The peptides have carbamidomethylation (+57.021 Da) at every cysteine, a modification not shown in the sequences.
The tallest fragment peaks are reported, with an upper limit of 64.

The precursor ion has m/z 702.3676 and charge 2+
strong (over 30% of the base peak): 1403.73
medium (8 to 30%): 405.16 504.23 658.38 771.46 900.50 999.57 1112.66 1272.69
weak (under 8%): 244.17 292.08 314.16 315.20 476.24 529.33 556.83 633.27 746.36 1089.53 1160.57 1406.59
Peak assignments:
y2 +PK	244.17
y3 +A	315.20
y4 +K[hydroxyisobutyryl]	529.33
y5 +E	658.38
y6 +I	771.46
y7 +E	900.50
y8 +V	999.57
y9 +L	1112.66
y9(2+)	556.83
y10 +C	1272.69
b2 +MC	292.08
b3 +L	405.16
b4 +V	504.23
b5 +E	633.27
b6 +I	746.36
b8 +EK[hydroxyisobutyryl]	1089.53
b9 +A	1160.57
a4	476.24
parent	1403.73
What it could be:
1. MCLVEIEK[hydroxyisobutyryl]APK (prob. 90%)
Modified residues: hydroxyisobutyrylation on K8; Calculated monoisotopic mass: 1402.7200 Da; Mass error: +0.5 ppm; Matched intensity: 98%; Bonds covered: 9 of 10; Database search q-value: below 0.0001; Species: Mus musculus; Order not fixed by the main ion series: P10-K11

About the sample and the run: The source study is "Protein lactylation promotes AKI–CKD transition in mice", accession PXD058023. Organism of origin: Mus musculus. Sample conditions: material: kidney. The digesting enzyme was trypsin. Spectra were acquired on timsTOF Pro. Multiply charged fragments may be listed at their singly charged m/z, since the data were charge-deconvoluted.